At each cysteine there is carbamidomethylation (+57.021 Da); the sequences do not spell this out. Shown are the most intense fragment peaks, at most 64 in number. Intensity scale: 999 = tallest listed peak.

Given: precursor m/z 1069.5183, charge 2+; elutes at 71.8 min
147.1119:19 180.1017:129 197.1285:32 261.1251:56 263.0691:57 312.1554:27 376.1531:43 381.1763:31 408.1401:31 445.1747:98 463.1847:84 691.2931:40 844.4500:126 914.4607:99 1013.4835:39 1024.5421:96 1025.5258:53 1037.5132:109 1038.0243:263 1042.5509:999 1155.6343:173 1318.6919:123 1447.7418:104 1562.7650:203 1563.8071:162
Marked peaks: 147.1119 y1, 197.1285 b2-64, 261.1251 b2, 263.0691 internal M[+15.9949]D, 312.1554 b3-64, 376.1531 b3, 408.1401 internal DEY, 445.1747 b4-18, 463.1847 b4, 691.2931 b6, 844.4500 y7, 1024.5421 y9-18, 1025.5258 y9-17, 1037.5132 parent-64^2, 1042.5509 y9, 1155.6343 y10, 1318.6919 y11, 1447.7418 y12, 1562.7650 y13
Rank 1: LM[+15.9949]DSIDEYIPTPVRDTEK [0.99]
Mass error: -1.3 ppm | Intensity explained: 77% | Bond coverage: 10 of 17 | Protein: Elongation factor Tu (tufA, G9FI86) | Location: 202-219 | Protein's organism: Phaeocystis antarctica | Measured neutral mass: 2137.022 Da | Order not fixed by the main ion series: L1-M2, P10-T11, P12-E17

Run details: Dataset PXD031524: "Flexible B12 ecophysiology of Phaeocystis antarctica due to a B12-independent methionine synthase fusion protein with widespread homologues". The sample under study is from Phaeocystis antarctica. Digested with trypsin. Data were collected on Q Exactive.